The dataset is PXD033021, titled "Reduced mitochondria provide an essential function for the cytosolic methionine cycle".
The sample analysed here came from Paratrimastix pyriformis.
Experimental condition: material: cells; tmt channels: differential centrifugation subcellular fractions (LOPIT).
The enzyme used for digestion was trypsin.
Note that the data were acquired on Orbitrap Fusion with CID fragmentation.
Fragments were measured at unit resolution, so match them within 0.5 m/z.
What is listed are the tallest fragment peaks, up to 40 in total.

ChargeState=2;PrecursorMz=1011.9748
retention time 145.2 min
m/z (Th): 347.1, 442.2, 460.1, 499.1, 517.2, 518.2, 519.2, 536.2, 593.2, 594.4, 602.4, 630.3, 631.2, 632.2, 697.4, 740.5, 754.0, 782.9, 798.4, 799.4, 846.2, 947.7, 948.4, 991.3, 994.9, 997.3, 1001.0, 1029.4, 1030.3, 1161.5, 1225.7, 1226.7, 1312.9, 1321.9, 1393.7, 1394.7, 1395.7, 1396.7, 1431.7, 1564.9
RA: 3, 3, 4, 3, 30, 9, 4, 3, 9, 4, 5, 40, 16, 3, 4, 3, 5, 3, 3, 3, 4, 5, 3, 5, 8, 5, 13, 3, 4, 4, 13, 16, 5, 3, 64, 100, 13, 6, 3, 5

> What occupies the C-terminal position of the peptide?
Arginine [R].

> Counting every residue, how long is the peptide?
Peptide length = 18 residues.

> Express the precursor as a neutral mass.
By the relation M = (m/z − 1.00728) × 2, M is 2021.935 Da.

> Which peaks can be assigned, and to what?
* 347.1 = b3
* 442.2 = b4-H2O
* 460.1 = b4
* 499.1 = b5-H2O
* 517.2 = b5
* 518.2 = b5 isotope
* 536.2 = y4
* 593.2 = y5
* 594.4 = y5 isotope
* 602.4 = a6
* 630.3 = b6
* 631.2 = b6 isotope
* 697.4 = y12^2+
* 740.5 = y6
* 754.0 = y13^2+
* 798.4 = b8
* 947.7 = y17^2+
* 1029.4 = y8
* 1225.7 = y10
* 1393.7 = y12

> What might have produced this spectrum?
1. [Acetyl]-SGC[Carbamidomethyl]LGIPAPVC[Carbamidomethyl]EFGPTYR (prob. 0.99)

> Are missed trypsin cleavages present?
No, none.